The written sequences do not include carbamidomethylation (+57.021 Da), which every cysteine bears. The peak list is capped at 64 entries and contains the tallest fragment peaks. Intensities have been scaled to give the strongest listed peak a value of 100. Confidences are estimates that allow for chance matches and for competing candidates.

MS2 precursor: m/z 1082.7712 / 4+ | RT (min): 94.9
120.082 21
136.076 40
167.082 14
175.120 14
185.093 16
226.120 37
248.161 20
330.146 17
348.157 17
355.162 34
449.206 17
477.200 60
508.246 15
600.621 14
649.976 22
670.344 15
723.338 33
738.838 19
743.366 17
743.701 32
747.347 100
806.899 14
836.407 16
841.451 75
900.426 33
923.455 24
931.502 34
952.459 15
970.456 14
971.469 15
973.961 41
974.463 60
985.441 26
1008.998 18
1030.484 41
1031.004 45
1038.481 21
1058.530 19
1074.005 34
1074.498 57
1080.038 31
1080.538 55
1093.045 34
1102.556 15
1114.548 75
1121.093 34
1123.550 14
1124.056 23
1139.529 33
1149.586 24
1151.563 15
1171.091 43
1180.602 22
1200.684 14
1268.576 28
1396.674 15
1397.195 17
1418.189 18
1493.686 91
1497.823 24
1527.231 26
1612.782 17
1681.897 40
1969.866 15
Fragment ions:
y2 +TK 248.161
y4 +ME 508.246
y6 +SQ 723.338
y8 +SL 923.455
y9 +D 1038.481
y10 +T 1139.529
y11 +E 1268.576
y13 +PQ 1493.686
y13^2 747.347
y17 1969.866
y17^2 985.441
b15^2 900.426
b15^3 600.621
b16^2 +F 973.961
b18^2 +LV 1080.038
b19^2 +S 1123.550
b24^2 1418.189
y13-NH3^2 738.838
b19-H2O^2 1114.548
b20-H2O^2 1171.091
int PS-H2O 167.082
int PS 185.093
int PQ 226.120
int PSY-H2O 330.146
int PSY 348.157
int EPQ 355.162
int PSYE 477.200
F immonium 120.082
Y immonium 136.076
b16^2 isotope 974.463
b18^2 isotope 1080.538
b19^2 isotope 1124.056
Likeliest peptide: AAYEHFHRGHDHVLQ[Deamidated]FLVSIPSYEPQETDSLSQMETK, probability 90%
Modified residues: deamidation on Q15; Calculated monoisotopic mass: 4327.0280 Da; Precursor error: +6.4 ppm; Explained intensity: 57%; Bond coverage: 13 of 36; Protein match: Periplakin (PPL, O60437); Position in protein: 730-766; Neutral mass: 4327.056 Da; Order not fixed by the main ion series: A1-Q15, L17-V18, P21-E24, P25-Q26, S30-L31, S32-Q33, M34-E35, T36-K37

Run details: Sample source (organism): Homo sapiens. Sample conditions: material: saliva; clinical group: healthy. Digest: trypsin. Fragmentation by HCD.